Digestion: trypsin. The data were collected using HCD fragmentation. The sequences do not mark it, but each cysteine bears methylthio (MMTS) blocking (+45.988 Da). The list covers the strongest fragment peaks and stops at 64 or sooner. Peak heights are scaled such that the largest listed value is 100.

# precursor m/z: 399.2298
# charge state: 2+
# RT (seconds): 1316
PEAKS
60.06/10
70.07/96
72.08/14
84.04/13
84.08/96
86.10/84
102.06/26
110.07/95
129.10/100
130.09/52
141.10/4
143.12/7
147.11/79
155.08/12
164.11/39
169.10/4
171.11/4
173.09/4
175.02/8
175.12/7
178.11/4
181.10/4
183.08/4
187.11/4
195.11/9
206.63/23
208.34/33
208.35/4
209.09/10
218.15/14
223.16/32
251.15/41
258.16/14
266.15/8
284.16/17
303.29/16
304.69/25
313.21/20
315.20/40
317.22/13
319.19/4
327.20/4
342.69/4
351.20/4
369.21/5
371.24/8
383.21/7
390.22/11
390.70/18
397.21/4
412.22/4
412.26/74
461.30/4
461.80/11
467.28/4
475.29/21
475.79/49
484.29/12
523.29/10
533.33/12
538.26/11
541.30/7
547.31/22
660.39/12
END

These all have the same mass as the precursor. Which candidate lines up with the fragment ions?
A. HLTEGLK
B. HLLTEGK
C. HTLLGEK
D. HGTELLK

(A)
Number of matched b and y ions: 6 for A, 4 for B, 2 for C and 3 for D.

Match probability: 95%
Peak labels:
* 129.10 = y1-H2O+
* 84.08 = imm K-NH3
* 110.07 = imm H
* 86.10 = imm L/I
* 147.11 = y1+
* 130.09 = y1-NH3+
* 251.15 = b2+
* 223.16 = a2+
* 102.06 = imm E
* 547.31 = y5+
* 84.04 = imm E-H2O
* 317.22 = y3+
* 660.39 = y6+
* 390.22 = precursor-H2O++
* 538.26 = b5+